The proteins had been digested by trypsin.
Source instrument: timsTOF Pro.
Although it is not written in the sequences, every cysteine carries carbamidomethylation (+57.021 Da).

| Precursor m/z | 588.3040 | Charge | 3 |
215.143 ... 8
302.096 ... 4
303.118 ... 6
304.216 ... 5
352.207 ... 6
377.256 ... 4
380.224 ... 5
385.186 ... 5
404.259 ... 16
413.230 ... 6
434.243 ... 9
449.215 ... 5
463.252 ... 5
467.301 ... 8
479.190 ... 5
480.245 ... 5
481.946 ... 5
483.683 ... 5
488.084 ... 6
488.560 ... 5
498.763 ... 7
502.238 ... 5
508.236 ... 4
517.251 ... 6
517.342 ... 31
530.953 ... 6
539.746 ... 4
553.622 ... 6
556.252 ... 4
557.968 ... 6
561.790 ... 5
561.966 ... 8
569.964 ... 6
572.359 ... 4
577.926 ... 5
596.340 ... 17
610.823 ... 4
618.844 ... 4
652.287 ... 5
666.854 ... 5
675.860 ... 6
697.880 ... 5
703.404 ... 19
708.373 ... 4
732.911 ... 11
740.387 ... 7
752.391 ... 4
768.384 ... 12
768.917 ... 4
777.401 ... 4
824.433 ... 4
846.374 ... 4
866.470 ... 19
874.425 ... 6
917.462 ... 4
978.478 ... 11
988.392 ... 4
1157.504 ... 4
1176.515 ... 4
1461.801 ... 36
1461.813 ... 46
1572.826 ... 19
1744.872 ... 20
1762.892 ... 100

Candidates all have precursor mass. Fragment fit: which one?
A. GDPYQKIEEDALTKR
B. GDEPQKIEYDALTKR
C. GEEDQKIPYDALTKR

The answer is B. The counts of b and y ions that match are 4 for A, 10 for B and 6 for C.

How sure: confident, 99%
Assignments: 404.26: y(3) +TKR; 517.34: y(4) +L; 703.40: y(6) +DA; 352.21: y(6) 2+; 866.47: y(7) +Y; 618.84: y(10) 2+ +KIE; 1461.80: y(12) +PQ; 530.95: y(13) 3+ +E; 302.10: b(3) +GDE; 768.38: b(7); 449.22: b(8) 2+ +E; 978.48: y(8)-NH3; 1572.83: y(13)-H2O; 1157.50: b(10)-H2O; 740.39: a(7); 1762.89: precursor; 596.34: int. PQKIE